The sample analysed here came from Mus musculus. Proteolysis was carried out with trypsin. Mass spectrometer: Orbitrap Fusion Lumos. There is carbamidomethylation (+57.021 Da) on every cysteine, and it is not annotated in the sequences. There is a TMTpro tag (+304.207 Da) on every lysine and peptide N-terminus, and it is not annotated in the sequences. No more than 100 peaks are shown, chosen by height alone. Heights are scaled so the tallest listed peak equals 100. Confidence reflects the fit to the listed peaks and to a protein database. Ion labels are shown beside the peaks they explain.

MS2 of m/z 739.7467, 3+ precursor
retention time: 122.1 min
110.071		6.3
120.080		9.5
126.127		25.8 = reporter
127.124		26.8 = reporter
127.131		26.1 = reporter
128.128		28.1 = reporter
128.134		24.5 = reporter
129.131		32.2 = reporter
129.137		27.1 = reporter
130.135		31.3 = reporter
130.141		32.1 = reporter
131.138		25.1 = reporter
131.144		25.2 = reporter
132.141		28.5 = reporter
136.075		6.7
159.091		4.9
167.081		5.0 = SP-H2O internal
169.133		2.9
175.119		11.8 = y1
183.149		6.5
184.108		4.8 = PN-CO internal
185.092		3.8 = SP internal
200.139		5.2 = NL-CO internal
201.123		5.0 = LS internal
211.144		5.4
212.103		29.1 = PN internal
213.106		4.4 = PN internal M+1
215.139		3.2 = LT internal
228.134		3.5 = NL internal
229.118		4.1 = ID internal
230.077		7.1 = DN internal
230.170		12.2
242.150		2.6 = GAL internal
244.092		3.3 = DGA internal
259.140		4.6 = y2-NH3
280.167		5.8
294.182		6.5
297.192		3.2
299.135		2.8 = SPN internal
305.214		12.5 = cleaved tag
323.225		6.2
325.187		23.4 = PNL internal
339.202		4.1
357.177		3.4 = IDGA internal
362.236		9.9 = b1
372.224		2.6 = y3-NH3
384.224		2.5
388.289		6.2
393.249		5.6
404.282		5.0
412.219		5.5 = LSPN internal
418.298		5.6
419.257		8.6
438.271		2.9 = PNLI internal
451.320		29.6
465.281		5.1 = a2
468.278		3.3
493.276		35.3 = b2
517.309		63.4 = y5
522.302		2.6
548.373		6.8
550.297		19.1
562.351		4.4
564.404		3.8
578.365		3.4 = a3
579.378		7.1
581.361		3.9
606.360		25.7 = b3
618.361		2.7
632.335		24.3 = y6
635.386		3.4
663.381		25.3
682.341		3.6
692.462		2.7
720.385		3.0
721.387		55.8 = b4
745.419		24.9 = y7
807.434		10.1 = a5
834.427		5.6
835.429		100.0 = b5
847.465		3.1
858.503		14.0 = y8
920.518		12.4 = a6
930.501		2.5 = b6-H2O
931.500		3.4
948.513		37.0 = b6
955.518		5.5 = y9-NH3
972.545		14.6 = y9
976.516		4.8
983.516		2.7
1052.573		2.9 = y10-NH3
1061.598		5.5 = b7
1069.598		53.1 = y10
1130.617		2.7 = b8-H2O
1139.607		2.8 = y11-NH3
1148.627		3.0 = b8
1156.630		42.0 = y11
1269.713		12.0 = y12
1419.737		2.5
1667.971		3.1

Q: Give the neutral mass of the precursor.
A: Neutral mass = 3 × (m/z − 1.00728) = 2216.218 Da.

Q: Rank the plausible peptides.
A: {"GMIDNLLSPNLIDGALTR": "confident, 99%"}